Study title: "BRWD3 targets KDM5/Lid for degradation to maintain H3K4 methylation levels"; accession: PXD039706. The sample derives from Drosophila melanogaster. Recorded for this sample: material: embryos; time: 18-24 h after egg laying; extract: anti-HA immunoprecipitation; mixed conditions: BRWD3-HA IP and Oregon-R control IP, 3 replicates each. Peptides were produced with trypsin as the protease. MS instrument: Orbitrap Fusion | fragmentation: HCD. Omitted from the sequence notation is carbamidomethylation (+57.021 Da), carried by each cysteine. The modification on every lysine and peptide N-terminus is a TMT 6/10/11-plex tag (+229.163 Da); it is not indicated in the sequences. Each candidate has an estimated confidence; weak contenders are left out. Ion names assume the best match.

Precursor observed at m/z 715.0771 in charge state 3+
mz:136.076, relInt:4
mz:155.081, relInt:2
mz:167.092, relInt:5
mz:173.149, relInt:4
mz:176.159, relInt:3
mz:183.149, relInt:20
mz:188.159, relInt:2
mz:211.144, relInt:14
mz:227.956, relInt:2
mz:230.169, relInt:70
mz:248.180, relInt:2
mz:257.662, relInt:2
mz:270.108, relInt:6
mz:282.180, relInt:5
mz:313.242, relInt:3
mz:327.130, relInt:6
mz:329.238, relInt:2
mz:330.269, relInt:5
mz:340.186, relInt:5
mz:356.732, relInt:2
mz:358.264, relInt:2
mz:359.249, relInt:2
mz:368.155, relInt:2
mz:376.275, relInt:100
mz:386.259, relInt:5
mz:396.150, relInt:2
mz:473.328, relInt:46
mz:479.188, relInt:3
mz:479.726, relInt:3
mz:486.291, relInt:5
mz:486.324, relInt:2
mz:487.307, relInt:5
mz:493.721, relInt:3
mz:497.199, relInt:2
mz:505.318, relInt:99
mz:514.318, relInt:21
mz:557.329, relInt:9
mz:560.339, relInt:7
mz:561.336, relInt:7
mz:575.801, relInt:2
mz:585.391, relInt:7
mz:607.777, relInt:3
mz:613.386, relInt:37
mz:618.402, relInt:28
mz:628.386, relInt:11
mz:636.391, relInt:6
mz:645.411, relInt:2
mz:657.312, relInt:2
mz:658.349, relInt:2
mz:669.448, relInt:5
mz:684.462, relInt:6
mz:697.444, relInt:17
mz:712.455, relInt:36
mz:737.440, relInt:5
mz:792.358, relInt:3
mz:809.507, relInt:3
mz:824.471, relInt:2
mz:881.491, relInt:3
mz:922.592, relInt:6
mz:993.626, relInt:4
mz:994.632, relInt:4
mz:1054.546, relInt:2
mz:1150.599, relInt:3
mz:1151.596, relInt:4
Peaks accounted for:
136.076: imm Y
155.081: internal-PG
183.149: internal-PI-CO
211.144: internal-PI
230.169: intact tag
270.108: internal-PGD
282.180: internal-PIA
327.130: internal-PGDG
358.264: a(2)
359.249: y(1)-NH3
376.275: y(1)
386.259: b(2)
473.328: y(2)
486.324: a(3)
514.318: b(3)
575.801: y(9)²⁺
585.391: a(4)
613.386: b(4)
636.391: y(3)
684.462: a(5)
712.455: b(5)
737.440: y(4)
809.507: b(6)
824.471: y(5)
881.491: y(6)
922.592: b(7)
993.626: b(8)
994.632: b(8) M+1
1150.599: y(9)
1151.596: y(9) M+1
Candidate: GVQVVPIAPGDGSTYPK
P(correct): 99%
Modifications: only the fixed ones | Chemical formula: C92[13C]8H161N21[15N]2O28 | Share of listed intensity explained: 62% | Organism: Drosophila melanogaster